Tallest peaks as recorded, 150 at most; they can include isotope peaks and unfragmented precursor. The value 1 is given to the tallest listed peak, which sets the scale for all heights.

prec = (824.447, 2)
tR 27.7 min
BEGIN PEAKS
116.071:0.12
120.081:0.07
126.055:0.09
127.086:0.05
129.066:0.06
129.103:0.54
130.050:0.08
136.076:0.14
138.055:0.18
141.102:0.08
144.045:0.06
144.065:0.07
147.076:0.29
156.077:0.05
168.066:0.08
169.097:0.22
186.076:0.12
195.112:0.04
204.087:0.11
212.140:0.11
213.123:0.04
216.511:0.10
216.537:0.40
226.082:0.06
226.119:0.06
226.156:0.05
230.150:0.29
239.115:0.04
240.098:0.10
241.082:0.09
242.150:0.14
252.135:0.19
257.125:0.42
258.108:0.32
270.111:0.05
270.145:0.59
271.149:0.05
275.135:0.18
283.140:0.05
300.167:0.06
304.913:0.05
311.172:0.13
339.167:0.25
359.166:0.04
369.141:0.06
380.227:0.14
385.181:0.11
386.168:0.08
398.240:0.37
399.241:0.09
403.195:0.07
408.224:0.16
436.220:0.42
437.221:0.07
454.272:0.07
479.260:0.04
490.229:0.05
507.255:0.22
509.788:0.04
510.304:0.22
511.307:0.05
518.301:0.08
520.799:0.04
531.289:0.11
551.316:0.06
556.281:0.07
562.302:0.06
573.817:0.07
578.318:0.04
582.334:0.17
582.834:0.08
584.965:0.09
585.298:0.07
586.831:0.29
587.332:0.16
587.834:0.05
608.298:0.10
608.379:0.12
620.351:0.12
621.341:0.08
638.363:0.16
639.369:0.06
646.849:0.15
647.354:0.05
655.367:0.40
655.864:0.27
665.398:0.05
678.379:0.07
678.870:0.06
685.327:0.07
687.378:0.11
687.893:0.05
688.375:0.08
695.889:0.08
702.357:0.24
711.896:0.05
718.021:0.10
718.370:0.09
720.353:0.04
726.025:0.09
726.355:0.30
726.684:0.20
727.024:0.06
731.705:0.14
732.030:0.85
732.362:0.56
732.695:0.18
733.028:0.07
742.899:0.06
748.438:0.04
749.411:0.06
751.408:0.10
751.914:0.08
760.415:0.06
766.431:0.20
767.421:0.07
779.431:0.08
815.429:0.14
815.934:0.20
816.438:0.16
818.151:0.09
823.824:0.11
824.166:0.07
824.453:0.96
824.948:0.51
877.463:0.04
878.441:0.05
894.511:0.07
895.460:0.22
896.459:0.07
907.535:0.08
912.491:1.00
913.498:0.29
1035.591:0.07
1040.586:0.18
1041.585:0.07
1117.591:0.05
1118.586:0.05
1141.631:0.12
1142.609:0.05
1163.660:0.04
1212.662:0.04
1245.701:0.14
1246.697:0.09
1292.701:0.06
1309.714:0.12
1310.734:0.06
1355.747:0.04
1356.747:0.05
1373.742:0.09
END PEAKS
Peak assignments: 147.076 -> y1; 275.135 -> y2; 403.195 -> y3; 531.289 -> y4; 702.357 -> y6; 815.429 -> y7; 408.224 -> y7++; 912.491 -> y8; 1040.586 -> y9; 520.799 -> y9++; 1141.631 -> y10; 1212.662 -> y11; 1309.714 -> y12; 655.367 -> y12++; 226.082 -> b2; 339.167 -> b3; 436.220 -> b4; 507.255 -> b5; 608.298 -> b6; 1117.591 -> b11; 1245.701 -> b12; 1373.742 -> b13; 687.378 -> b13++; 751.408 -> b14++; 129.066 -> y1-H2O; 130.050 -> y1-NH3; 257.125 -> y2-H2O; 258.108 -> y2-NH3; 385.181 -> y3-H2O; 386.168 -> y3-NH3; 685.327 -> y6-NH3; 895.460 -> y8-NH3; 1292.701 -> y12-NH3; 646.849 -> y12-NH3++; 760.415 -> y14-NH3++; 490.229 -> b5-NH3; 1355.747 -> b13-H2O; 1356.747 -> b13-NH3; 678.379 -> b13-H2O++; 678.870 -> b13-NH3++; 742.899 -> b14-NH3++; 311.172 -> a3; 479.260 -> a5; 815.934 -> parent-NH3++; 252.135 -> internal PAT-H2O; 270.145 -> internal PAT; 300.167 -> internal GNK; 398.240 -> internal PATK; 510.304 -> internal PIGNK; 608.379 -> internal PATKPI; 638.363 -> internal PIGNKQ; 271.149 -> internal PAT isotope; 399.241 -> internal PATK isotope; 437.221 -> b4 isotope; 511.307 -> internal PIGNK isotope; 639.369 -> internal PIGNKQ isotope; 647.354 -> y12-NH3++ isotope; 655.864 -> y12++ isotope; 751.914 -> b14++ isotope; 816.438 -> parent-NH3++ isotope; 896.459 -> y8-NH3 isotope; 913.498 -> y8 isotope; 1041.585 -> y9 isotope; 1118.586 -> b11 isotope; 1246.697 -> b12 isotope
Rank 1: (pyro)-QNLPATKPIGNKQQQ (99%)
Share of listed intensity explained: 48% | Protein's organism: Hermetia illucens | Observed mass: 1646.879 Da

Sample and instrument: The sample comes from Hermetia illucens. Sample details: material: whole larvae; time: fifth-instar larvae, 24 h after challenge; treatment: untreated control; extract: 8 M urea lysate, ultrafiltration filtrate (peptides). The experiment did not involve protease digestion of the sample. The peptide ions were fragmented by HCD; the mass spectrometer was Q Exactive HF-X.